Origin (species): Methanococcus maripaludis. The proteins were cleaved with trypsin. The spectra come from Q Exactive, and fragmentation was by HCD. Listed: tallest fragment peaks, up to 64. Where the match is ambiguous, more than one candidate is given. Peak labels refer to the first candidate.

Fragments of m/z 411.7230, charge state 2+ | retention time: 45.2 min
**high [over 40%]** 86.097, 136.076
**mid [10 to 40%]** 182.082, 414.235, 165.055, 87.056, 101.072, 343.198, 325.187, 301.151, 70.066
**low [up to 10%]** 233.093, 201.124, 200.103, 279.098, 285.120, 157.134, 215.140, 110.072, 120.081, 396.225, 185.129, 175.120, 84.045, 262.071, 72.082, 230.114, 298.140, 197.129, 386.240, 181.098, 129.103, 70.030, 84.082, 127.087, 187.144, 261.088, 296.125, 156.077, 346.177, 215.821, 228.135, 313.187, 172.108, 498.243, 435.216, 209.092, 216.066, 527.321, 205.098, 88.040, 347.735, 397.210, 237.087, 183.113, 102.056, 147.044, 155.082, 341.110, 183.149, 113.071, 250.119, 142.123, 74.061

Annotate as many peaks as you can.
y1 +Y	182.08
y2 +N	296.13
b2 +LT	215.14
b3 +Q	343.20
b4 +A	414.24
b5 +L	527.32
y2-NH3	279.10
b2-H2O	197.13
b3-H2O	325.19
b4-H2O	396.23
b4-NH3	397.21
a2	187.14
a4	386.24
internal AL-CO	157.13
internal QA-CO	172.11
internal AL	185.13
internal QA	200.10
internal LN	228.14
internal TQ	230.11
internal TQA	301.15
internal QAL	313.19
T immonium	74.06
Q-NH3 immonium	84.05
L/I immonium	86.10
N immonium	87.06
Q immonium	101.07
Y immonium	136.08

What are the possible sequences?
LTQALNY
Est. probability: 95%

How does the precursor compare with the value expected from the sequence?
Computed m/z 411.7214, giving +3.8 ppm error.

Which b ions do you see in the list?
b2, b3, b4 and b5.